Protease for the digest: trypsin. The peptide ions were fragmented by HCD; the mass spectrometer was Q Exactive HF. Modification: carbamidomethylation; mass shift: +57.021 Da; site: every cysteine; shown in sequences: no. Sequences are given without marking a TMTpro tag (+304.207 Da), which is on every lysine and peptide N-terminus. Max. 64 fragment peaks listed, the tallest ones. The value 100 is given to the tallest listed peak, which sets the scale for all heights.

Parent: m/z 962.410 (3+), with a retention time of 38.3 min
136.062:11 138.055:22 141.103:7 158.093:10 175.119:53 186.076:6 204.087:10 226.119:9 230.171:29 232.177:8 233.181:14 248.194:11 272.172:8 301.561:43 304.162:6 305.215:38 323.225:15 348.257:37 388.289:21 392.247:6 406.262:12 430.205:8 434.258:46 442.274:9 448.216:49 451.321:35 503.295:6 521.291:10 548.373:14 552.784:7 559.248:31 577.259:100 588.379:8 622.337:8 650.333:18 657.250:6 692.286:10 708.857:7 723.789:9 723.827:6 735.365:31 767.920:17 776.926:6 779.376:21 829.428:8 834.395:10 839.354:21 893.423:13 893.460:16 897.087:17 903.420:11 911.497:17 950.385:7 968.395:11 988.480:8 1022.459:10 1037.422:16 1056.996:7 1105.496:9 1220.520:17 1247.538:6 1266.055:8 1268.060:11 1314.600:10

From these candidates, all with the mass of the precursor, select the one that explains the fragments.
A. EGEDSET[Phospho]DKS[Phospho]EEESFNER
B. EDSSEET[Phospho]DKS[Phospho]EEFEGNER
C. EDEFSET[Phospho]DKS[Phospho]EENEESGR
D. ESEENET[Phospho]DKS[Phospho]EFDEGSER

Answer: D (ESEENET[Phospho]DKS[Phospho]EFDEGSER).

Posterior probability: 90%
Ions assigned: y1-NH3 158.093, y1 175.119, y2 304.162, whole tag 305.215, a1 406.262, y4-H2O 430.205, b1 434.258, y4 448.216, b2 521.291, y5-H2O 559.248, y5 577.259, a3 622.337, b3 650.333, y6 692.286, y10-H3PO4^2+ 735.365, b4 779.376, y7 839.354, b5 893.423, y8-H2O 950.385, y8 968.395, b6 1022.459, y9-H3PO4 1037.422, b7-H3PO4 1105.496, b8-H3PO4 1220.520